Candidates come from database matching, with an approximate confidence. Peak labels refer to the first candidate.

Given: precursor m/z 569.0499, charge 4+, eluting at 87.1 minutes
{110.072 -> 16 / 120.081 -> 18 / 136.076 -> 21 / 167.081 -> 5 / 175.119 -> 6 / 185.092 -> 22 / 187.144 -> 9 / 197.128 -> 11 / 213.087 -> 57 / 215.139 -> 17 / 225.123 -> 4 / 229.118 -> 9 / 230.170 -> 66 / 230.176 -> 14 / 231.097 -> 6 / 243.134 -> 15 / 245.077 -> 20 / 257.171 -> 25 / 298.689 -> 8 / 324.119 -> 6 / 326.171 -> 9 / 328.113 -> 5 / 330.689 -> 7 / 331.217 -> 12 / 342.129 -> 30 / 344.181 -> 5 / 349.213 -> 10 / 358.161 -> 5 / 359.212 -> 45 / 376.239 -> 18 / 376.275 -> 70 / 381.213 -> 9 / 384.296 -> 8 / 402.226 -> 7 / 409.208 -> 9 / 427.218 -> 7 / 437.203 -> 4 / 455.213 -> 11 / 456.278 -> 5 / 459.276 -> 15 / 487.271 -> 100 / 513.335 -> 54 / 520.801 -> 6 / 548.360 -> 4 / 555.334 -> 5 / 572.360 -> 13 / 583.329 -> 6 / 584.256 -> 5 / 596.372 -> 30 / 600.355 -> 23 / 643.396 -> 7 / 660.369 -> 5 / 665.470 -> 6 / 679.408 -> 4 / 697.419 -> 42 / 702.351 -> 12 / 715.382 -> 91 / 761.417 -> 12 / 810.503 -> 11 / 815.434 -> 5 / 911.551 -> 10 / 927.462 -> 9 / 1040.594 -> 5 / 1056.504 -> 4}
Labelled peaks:
- 376.275: y1 +K(+229.16)
- 513.335: y2 +H
- 257.171: y2++
- 660.369: y3 +M(+15.99)
- 330.689: y3++
- 761.417: y4 +T
- 381.213: y4++
- 359.212: b1 +(+229.16)-E
- 487.271: b2 +Q
- 600.355: b3 +L
- 715.382: b4 +D
- 927.462: b6 +PD
- 1056.504: b7 +E
- 596.372: y3-CH4SO
- 298.689: y3-CH4SO++
- 697.419: y4-CH4SO
- 349.213: y4-CH4SO++
- 810.503: y5-CH4SO
- 911.551: y6-CH4SO
- 1040.594: y7-CH4SO
- 583.329: b3-NH3
- 331.217: a1
- 459.276: a2
- 572.360: a3
- 185.092: internal DP-CO
- 187.144: internal TI-CO
- 197.128: internal TI-H2O
- 213.087: internal DP
- 215.139: internal TI
- 225.123: internal EL-H2O
- 229.118: internal LD
- 231.097: internal ET
- 243.134: internal EL
- 245.077: internal DE
- 324.119: internal PDE-H2O
- 326.171: internal LDP
- 328.113: internal DPD
- 342.129: internal PDE
- 344.181: internal LET
- 358.161: internal DEL
- 455.213: internal PDEL
- 584.256: internal PDELE
- 110.072: imm. H
- 230.170: intact tag
Ranked matches:
#1 (+229.16)-EQLDPDELETITM(+15.99)HK(+229.16) (99%)
Mods: a TMT 6/10/11-plex tag on the N-terminus, oxidation on M13 and a TMT 6/10/11-plex tag on K15; Monoisotopic mass: 2272.1663 Da; Precursor mass error: +1.9 ppm; Bonds covered: 10 of 14; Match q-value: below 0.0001; Source protein: UDP-glucose:glycoprotein glucosyltransferase 1 (UGGT1, Q9NYU2); Residues: 644-658; Protein's organism: Homo sapiens

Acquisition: Material from Homo sapiens was analysed. Digestion protease: trypsin. Fragmentation by HCD; spectra measured on Q Exactive HF.